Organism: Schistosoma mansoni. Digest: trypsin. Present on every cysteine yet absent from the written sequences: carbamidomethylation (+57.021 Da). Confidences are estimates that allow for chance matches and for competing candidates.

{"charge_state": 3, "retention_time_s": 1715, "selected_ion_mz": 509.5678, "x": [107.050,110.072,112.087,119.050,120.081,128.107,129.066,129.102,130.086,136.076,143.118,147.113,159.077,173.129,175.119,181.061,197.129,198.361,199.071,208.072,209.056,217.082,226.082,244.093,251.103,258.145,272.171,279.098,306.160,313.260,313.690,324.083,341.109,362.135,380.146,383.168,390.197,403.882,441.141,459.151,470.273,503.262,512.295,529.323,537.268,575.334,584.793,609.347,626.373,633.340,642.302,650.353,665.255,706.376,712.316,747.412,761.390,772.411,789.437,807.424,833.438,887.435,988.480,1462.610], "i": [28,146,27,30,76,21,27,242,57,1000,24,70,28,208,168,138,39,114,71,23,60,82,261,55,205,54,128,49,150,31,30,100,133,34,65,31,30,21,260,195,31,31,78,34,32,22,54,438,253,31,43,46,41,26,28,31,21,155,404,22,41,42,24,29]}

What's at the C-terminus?
Arginine, symbol R.

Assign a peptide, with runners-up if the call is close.
1) ENDYTDYPTRPR, probability 99%

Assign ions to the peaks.
ion	m/z
R-NH3 immonium	112.087
Y immonium	136.076
y1+	175.119
internal TD-H2O	199.071
internal TD	217.082
b2-H2O+	226.082
b2+	244.093
internal DY-CO	251.103
y2+	272.171
internal DY	279.098
y5++	313.690
b3-H2O+	341.109
internal DYT-H2O	362.135
internal DYT	380.146
y9+++	390.197
y8++	503.262
y4-NH3+	512.295
y4+	529.323
y9++	584.793
y5-NH3+	609.347
y5+	626.373
y10++	642.302
y6-NH3+	772.411
y6+	789.437
y7-NH3+	887.435
y8-NH3+	988.480